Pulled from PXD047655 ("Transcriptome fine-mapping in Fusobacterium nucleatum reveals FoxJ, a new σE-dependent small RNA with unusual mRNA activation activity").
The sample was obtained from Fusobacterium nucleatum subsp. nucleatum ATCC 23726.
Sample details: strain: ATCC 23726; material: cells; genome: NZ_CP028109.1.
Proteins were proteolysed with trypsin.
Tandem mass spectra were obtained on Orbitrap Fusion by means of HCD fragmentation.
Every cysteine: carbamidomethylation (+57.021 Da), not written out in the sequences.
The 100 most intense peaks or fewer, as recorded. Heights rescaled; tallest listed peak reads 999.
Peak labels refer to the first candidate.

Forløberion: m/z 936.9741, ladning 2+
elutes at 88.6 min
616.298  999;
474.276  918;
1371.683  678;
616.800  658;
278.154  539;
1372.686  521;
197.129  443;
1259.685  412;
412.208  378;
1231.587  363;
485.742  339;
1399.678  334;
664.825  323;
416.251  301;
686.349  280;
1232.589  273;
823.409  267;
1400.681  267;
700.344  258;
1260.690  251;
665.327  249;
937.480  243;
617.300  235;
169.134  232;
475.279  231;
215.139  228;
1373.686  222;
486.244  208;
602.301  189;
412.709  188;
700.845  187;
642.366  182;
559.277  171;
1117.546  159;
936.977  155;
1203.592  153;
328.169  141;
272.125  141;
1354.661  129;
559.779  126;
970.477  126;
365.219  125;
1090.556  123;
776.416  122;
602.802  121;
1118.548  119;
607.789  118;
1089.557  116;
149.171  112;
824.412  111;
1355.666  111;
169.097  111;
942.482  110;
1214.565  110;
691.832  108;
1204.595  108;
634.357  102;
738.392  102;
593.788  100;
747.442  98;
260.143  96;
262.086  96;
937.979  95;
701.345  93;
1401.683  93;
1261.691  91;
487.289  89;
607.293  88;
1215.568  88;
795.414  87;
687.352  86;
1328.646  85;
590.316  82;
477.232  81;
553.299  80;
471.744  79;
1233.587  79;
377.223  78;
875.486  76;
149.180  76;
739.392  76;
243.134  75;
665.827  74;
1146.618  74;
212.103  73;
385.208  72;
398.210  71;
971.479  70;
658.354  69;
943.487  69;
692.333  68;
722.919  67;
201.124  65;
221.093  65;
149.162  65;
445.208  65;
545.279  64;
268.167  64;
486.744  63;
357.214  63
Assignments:
169.097  PA internal
169.134  PV-CO internal
197.129  PV internal
212.103  NP internal
260.143  y2-H2O
268.167  APV internal
278.154  y2
328.169  PVM internal
365.219  PAPV internal
377.223  y3
474.276  y4
475.279  y4 13C
477.232  b8-NH3++
485.742  b8++
486.244  b8++ 13C
486.744  b8++ 13C2
559.277  b9++
559.779  b9++ 13C
607.293  b10-H2O++
607.789  b10-NH3++
616.298  b10++
616.800  b10++ 13C
617.300  b10++ 13C2
642.366  y6
658.354  a6
664.825  b11++
665.327  b11++ 13C
665.827  b11++ 13C2
686.349  b6
687.352  b6 13C
691.832  b12-NH3++
692.333  b12-NH3++ 13C
700.344  b12++
700.845  b12++ 13C
701.345  b12++ 13C2
795.414  a7
823.409  b7
824.412  b7 13C
936.977  prec++
937.480  prec++ 13C
937.979  prec++ 13C2
942.482  a8
943.487  a8 13C
970.477  b8
971.479  b8 13C
1089.557  a9
1090.556  a9 13C
1117.546  b9
1118.548  b9 13C
1203.592  a10
1204.595  a10 13C
1214.565  b10-NH3
1215.568  b10-NH3 13C
1231.587  b10
1232.589  b10 13C
1233.587  b10 13C2
1328.646  b11
1371.683  a12
1372.686  a12 13C
1373.686  a12 13C2
1399.678  b12
1400.681  b12 13C
1401.683  b12 13C2
Peptide: RPMIGMHFFNPAPVMK
Est. probability: 99%
Mods: none; Calculated monoisotopic mass: 1871.9361 Da; Share of listed intensity explained: 74%; Backbone bonds with an ion: 9 of 15; Protein's organism: Fusobacterium nucleatum